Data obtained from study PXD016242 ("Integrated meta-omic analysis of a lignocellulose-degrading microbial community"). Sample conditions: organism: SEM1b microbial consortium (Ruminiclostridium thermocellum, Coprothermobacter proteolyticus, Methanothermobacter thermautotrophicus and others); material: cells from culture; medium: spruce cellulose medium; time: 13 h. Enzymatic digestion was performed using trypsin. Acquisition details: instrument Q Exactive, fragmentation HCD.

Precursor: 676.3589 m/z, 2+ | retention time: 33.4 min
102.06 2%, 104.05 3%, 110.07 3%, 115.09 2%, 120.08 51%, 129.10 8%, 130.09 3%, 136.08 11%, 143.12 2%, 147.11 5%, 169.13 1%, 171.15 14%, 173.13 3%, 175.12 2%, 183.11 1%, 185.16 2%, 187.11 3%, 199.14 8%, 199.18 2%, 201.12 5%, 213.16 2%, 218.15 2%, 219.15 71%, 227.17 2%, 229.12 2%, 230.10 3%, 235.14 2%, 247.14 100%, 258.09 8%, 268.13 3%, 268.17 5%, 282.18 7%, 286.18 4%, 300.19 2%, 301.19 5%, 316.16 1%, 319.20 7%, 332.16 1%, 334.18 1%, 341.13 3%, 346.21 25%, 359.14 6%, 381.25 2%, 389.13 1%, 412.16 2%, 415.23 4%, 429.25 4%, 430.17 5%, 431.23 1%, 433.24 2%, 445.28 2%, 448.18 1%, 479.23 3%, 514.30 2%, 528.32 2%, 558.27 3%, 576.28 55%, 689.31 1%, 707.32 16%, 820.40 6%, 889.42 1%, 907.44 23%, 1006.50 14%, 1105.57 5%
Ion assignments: imm M 104.05 | imm F 120.08 | y1-H2O 129.10 | y1-NH3 130.09 | y1 147.11 | internal VV-CO 171.15 | internal VS 187.11 | internal VV 199.14 | y2-NH3 201.12 | y2 218.15 | a2 219.15 | internal PC(+57.02)-CO 230.10 | b2 247.14 | internal PC(+57.02) 258.09 | internal VVS-H2O 268.17 | internal VSI-H2O 282.18 | internal VVS 286.18 | internal VSI 300.19 | y3-H2O 301.19 | y3 319.20 | internal SIM 332.16 | internal PC(+57.02)T-H2O 341.13 | b3 346.21 | internal PC(+57.02)T 359.14 | internal MPC(+57.02) 389.13 | internal PC(+57.02)TA 430.17 | internal VSIM 431.23 | internal FVVS 433.24 | b4 445.28 | y4 479.23 | b5-H2O 514.30 | y5-H2O 558.27 | y5 576.28 | y6-H2O 689.31 | y6 707.32 | y7 820.40 | y8-H2O 889.42 | y8 907.44 | y9 1006.50 | y10 1105.57
Potential peptides:
1. VFVVSIMPC(+57.02)TAK [0.99]
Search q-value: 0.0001 | Species: Acetivibrio thermocellus | Neutral mass: 1350.703 Da